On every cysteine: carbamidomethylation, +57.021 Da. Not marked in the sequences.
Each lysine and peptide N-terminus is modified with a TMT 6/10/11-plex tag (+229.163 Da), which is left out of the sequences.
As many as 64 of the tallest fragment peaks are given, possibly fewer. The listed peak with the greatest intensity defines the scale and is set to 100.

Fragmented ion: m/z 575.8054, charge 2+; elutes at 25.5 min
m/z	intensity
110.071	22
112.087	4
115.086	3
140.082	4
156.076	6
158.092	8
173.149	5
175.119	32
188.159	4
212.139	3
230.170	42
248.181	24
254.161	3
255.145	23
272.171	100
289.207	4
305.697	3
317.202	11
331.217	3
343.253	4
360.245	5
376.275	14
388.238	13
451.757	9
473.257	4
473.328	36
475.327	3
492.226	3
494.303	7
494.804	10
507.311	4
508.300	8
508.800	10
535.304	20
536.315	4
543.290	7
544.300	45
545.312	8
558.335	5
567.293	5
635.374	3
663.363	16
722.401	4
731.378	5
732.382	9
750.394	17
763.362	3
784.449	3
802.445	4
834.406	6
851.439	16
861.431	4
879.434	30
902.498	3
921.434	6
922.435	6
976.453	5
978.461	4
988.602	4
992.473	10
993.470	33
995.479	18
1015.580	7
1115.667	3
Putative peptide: SAFQSEPR
Assignment confidence: 99%
Molecular formula: C47[13C]4H80N13[15N]O16; Precursor error: -1.6 ppm; Observed mass: 1149.596 Da; Specificity: one end was not made by the enzyme; Order not fixed by the main ion series: none
Ion assignments: 272.17: y2; 230.17: whole tag; 175.12: y1; 879.43: b6; 255.15: y2-NH3; 535.30: b3; 750.39: b5; 663.36: b4; 851.44: a6; 388.24: b2; 317.20: b1; 732.38: b5-H2O; 158.09: y1-NH3; 834.41: y7; 360.25: a2; 567.29: prec-NH3^2+; 722.40: a5; 507.31: a3; 861.43: b6-H2O; 112.09: R-NH3 immonium; 289.21: a1; 254.16: y2-H2O; 763.36: y6

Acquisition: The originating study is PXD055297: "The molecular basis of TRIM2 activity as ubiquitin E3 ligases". Organisms in this study: Homo sapiens and Mus musculus. Sample details: method: TMT isobaric labelling, high pH reversed-phase fractionation, nanoLC-MS/MS DDA; fraction: fraction 7. Proteolysis: trypsin. Peptides were fragmented with HCD.